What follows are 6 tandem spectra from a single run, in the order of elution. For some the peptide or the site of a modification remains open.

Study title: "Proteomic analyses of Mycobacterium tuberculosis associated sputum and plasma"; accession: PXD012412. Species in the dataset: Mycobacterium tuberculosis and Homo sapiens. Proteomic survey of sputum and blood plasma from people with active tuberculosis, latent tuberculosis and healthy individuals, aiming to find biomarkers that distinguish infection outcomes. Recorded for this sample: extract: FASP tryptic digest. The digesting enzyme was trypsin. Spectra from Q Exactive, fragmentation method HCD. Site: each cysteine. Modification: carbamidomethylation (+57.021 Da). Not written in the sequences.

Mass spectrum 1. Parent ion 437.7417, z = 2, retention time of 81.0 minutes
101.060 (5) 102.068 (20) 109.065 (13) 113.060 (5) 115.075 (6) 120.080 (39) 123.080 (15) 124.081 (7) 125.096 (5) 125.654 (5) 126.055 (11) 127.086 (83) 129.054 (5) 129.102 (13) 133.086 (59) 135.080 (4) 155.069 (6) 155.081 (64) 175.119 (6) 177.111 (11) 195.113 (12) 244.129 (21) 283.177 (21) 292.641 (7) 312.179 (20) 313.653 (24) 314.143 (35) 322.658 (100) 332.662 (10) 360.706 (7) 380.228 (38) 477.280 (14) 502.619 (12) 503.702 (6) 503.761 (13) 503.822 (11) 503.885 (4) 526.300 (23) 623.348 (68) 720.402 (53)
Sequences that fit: none found
Neutral mass: 873.469 Da

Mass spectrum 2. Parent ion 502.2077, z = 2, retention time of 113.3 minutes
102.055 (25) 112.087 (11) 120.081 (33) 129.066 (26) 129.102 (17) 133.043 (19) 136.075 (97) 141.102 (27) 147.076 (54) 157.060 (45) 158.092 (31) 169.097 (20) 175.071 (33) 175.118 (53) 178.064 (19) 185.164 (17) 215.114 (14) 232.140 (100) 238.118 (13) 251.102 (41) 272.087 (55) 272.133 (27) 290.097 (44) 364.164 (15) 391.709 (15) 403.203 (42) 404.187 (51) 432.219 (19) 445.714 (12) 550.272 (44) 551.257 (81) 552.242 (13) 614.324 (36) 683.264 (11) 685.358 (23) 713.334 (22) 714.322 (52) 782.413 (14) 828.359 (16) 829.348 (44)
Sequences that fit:
#1 SSDYFGN(+0.98)GR | 98%
Modifications: deamidation on N7 | Elemental formula: C42H58N12O17 | Calculated mass: 1002.4043 Da | Mass error: -3.4 ppm | Explained intensity: 60% | Backbone bonds with an ion: 6 of 8 | Neutral mass: 1002.401 Da
Ion assignments:
175.118,y(1)
232.140,y(2)
404.187,y(4)
551.257,y(5)
714.322,y(6)
829.348,y(7)
175.071,b(2)
290.097,b(3)
158.092,y(1)-NH3
215.114,y(2)-NH3
157.060,b(2)-H2O
272.087,b(3)-H2O
147.076,a(2)
112.087,imm(R-NH3)
120.081,imm(F)
136.075,imm(Y)

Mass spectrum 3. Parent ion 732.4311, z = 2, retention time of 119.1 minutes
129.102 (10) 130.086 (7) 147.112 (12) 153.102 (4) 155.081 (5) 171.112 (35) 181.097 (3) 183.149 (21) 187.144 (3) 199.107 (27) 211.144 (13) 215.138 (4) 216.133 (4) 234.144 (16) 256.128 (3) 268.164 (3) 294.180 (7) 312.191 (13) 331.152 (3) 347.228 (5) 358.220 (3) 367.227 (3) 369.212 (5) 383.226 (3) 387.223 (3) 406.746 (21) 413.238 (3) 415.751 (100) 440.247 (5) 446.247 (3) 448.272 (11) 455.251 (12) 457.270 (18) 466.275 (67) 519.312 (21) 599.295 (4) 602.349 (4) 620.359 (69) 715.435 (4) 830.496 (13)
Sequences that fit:
#1 PLASPIRDRPAAAK isolated at M+1 | 75%
Neutral mass: 1462.848 Da (M+1 peak)
Ion assignments:
147.112,y(1)
211.144,b(2)
369.212,b(4)
129.102,y(1)-H2O
130.086,y(1)-NH3
440.247,y(5)-NH3
183.149,a(2)
256.128,ASP internal

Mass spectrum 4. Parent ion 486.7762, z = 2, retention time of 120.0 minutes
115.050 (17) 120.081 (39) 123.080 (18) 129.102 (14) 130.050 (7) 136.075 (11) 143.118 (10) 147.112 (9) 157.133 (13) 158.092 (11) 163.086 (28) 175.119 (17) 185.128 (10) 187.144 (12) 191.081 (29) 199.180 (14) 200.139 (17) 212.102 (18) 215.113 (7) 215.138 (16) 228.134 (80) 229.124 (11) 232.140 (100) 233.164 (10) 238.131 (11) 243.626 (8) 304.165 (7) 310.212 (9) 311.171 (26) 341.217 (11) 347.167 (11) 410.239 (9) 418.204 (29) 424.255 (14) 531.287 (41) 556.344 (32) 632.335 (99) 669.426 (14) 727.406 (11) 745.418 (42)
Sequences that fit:
#1 (+43.01)-ALLTLADGR | 85%
Modifications: carbamylation on the N-terminus | Elemental formula: C41H73N13O14 | Calculated mass: 971.5400 Da | Mass error: -2.2 ppm | Explained intensity: 63% | Backbone bonds with an ion: 8 of 8 | Neutral mass: 971.538 Da
Ion assignments:
175.119,y(1)
232.140,y(2)
347.167,y(3)
418.204,y(4)
531.287,y(5)
632.335,y(6)
745.418,y(7)
115.050,b(1)
228.134,b(2)
341.217,b(3)
158.092,y(1)-NH3
215.113,y(2)-NH3
727.406,y(7)-H2O
424.255,b(4)-H2O
200.139,a(2)
157.133,LA-CO internal
185.128,LA internal
187.144,LT-CO internal
215.138,LT internal

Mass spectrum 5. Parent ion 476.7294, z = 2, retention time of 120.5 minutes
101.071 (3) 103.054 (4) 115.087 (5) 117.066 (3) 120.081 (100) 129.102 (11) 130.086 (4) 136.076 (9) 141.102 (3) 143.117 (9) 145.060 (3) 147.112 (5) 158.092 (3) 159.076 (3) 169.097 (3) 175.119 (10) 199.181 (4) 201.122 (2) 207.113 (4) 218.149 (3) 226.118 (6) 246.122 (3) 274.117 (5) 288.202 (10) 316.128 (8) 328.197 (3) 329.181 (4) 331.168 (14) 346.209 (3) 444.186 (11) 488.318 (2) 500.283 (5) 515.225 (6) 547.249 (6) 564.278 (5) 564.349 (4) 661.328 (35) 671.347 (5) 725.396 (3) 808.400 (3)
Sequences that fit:
#1 GSFPW(+31.99)QAK | 90%
Modifications: dioxidation on W5 | Elemental formula: C44H61N11O13 | Calculated mass: 951.4450 Da | Mass error: -0.8 ppm | Explained intensity: 72% | Backbone bonds with an ion: 6 of 7 | Neutral mass: 951.444 Da
Ion assignments:
147.112,y(1)
218.149,y(2)
346.209,y(3)
564.278,y(4)
661.328,y(5)
331.168,y(5)²⁺
808.400,y(6)
145.060,b(2)
129.102,y(1)-H2O
130.086,y(1)-NH3
201.122,y(2)-NH3
328.197,y(3)-H2O
329.181,y(3)-NH3
547.249,y(4)-NH3
274.117,b(3)-H2O
117.066,a(2)
316.128,PW(+31.99) internal
444.186,PW(+31.99)Q internal
515.225,PW(+31.99)QA internal
101.071,imm(Q)
120.081,imm(F)

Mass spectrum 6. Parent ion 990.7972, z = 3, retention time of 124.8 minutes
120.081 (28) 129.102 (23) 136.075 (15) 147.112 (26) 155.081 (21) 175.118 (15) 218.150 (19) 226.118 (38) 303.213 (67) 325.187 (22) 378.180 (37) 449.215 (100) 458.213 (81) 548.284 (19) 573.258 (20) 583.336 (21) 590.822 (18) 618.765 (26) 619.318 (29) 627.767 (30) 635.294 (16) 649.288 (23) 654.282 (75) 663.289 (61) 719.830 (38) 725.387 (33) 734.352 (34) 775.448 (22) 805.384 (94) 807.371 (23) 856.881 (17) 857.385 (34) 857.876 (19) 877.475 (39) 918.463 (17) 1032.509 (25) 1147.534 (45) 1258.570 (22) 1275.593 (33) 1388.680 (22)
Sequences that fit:
#1 (+43.01)-TPGAVNACHLSCSALLQDNIADAVACAK | 25%
Neutral mass: 2969.370 Da
Ion assignments:
147.112,y(1)
218.150,y(2)
378.180,y(3)
449.215,y(4)
548.284,y(5)
619.318,y(6)
734.352,y(7)
805.384,y(8)
918.463,y(9)
1032.509,y(10)
1147.534,y(11)
1275.593,y(12)
1388.680,y(13)
129.102,y(1)-H2O
1258.570,y(12)-NH3
226.118,PGA internal
325.187,PGAV internal